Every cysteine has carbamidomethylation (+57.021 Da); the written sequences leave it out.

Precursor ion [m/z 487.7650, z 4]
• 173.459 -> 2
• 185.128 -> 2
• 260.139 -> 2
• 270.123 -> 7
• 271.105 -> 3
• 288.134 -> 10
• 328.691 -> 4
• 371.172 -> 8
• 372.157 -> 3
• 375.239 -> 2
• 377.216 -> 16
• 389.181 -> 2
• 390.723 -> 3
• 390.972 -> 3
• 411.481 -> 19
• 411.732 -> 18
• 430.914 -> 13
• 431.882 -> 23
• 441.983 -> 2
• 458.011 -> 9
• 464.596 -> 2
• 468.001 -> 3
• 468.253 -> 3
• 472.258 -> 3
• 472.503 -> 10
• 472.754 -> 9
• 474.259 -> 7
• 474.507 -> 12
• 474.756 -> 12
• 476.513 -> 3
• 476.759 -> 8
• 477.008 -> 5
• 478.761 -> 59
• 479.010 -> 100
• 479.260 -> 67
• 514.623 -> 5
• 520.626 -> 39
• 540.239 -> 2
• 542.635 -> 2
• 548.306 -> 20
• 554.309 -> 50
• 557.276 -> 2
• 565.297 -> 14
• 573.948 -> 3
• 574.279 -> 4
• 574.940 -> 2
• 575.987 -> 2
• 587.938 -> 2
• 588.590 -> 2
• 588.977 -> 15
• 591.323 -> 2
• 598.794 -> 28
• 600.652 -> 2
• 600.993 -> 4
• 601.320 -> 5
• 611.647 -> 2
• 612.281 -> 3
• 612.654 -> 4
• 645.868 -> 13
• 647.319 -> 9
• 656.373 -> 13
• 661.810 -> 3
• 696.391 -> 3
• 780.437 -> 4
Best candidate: WTTPATPGHAQSLSRLPK
Confidence in the match: strong
Not ruled out: none
Molecular formula: C87H138N26O25 | Monoisotopic mass: 1947.0326 Da | Error: -0.9 ppm | Explained intensity: 23% | Bonds covered: 5 of 17 | Protein: Signal-induced proliferation-associated 1-like protein 3 (Sipa1l3, G3X9J0) | Position in protein: 1092-1109 | Organism: Mus musculus | Measured neutral mass: 1947.031 Da | Stretches of unproven order: W1-T2, P4-A5, P7-P17
Fragment matches:
260.139,a2
270.123,b2-H2O
288.134,b2
371.172,b3-H2O
389.181,b3
390.723,y15++++
390.972,y15++++ M+1
430.914,y12+++
464.596,y13+++
520.626,y15+++
554.309,y16+++
557.276,b5
601.320,b17+++
645.868,y12++
696.391,y13++
780.437,y15++

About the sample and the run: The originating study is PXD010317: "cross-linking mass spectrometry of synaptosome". Sample source (organism): Mus musculus. Sample conditions: run type: fraction series; strain: C57BL/6; material: hippocampus; extract: synaptosome fraction; treatment: DSSO cross-linking; fraction: SCX fraction 19. The proteins were cleaved with trypsin. Instrument used: LTQ Orbitrap Elite. Fragmentation used: CID.